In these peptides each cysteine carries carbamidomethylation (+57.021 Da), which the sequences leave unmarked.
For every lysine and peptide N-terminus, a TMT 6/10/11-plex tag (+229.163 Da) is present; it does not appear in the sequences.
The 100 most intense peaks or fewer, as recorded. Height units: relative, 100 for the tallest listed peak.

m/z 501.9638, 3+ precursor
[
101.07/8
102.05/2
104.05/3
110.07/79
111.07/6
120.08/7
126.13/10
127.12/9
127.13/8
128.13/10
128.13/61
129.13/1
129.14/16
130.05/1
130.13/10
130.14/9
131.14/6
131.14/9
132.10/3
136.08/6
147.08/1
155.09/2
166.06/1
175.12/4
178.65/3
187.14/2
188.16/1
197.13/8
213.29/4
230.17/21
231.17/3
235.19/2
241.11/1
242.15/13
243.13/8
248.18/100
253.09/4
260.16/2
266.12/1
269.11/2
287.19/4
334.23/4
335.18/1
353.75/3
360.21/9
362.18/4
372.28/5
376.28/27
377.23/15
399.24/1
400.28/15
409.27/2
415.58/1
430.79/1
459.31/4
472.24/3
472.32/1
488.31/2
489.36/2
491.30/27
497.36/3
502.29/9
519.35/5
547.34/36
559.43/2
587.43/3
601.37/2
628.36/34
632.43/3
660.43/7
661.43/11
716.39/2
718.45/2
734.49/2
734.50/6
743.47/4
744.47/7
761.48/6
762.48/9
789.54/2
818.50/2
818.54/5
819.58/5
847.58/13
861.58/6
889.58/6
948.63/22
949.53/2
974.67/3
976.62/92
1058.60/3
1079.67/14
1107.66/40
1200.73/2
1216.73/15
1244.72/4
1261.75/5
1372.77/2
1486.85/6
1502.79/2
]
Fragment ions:
* 101.07 = Imm-Q
* 102.05 = Imm-E
* 104.05 = Imm-M
* 110.07 = Imm-H
* 111.07 = Imm-H iso1
* 120.08 = Imm-F
* 126.13 = reporter ion
* 127.12 = reporter ion
* 127.13 = reporter ion
* 128.13 = reporter ion
* 128.13 = reporter ion
* 129.13 = reporter ion
* 129.14 = reporter ion
* 130.13 = reporter ion
* 130.14 = reporter ion
* 131.14 = reporter ion
* 131.14 = reporter ion
* 132.10 = y1
* 230.17 = cleaved tag
* 231.17 = cleaved tag iso1
* 242.15 = y2-H2O
* 243.13 = y2-NH3
* 260.16 = y2
* 559.43 = a1
* 587.43 = b1
* 734.50 = b2
* 819.58 = a3
* 847.58 = b3
* 948.63 = a4
* 976.62 = b4
* 1079.67 = a5
* 1107.66 = b5
* 1216.73 = a6
* 1244.72 = b6
* 1372.77 = b7
Top hit: KFLEMHQL
Certainty: secure, 99%
Molecular formula: C64[13C]8H116N14[15N]2O16S | Monoisotopic mass: 1502.8685 Da | Explained intensity: 53% | Bonds covered: 7 of 7 | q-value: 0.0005 | Organism: Homo sapiens | Precursor neutral mass: 1502.870 Da

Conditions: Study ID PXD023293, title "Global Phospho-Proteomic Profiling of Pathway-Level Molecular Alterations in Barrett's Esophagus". The biological material was derived from Homo sapiens. The digestion used trypsin. The peptides were measured on Q Exactive HF-X. Processing: isotope clusters collapsed and converted to charge 1; other peaks left as measured.